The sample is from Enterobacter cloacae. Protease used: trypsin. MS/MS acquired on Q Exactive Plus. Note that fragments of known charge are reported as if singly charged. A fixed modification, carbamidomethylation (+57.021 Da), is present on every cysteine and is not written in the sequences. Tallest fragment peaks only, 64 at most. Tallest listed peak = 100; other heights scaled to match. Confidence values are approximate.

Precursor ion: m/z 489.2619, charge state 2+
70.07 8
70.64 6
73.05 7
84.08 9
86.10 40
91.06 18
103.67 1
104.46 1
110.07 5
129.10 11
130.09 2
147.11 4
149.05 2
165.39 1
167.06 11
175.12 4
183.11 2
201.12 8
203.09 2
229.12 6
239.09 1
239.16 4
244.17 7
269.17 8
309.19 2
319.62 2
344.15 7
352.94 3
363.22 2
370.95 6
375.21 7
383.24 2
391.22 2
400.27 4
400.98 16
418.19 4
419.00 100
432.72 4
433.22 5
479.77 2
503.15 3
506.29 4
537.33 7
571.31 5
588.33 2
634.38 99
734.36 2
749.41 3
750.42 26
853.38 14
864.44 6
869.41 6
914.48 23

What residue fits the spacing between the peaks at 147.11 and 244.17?
The gap equals 97.06 and corresponds to proline (P), which has a residue mass of 97.05.

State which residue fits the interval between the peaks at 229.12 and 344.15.
The step is 115.03; aspartate (D) has residue mass 115.03 and matches it.

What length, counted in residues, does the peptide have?
Number of residues: 8.

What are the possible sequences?
#1 LDDPHRPK	very strong

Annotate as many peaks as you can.
634.38 -> y_5 | 86.10 -> L/I immonium | 129.10 -> y_1-H2O | 84.08 -> K-NH3 immonium | 70.07 -> P immonium | 201.12 -> a_2 | 269.17 -> y_4²⁺ | 244.17 -> y_2 | 375.21 -> y_6²⁺ | 344.15 -> b_3 | 537.33 -> y_4 | 864.44 -> y_7 | 229.12 -> b_2 | 110.07 -> H immonium | 433.22 -> y_7²⁺ M+1 | 432.72 -> y_7²⁺ | 400.27 -> y_3 | 147.11 -> y_1 | 749.41 -> y_6 | 734.36 -> b_6 | 130.09 -> y_1-NH3 | 391.22 -> internal PHR | 383.24 -> y_3-NH3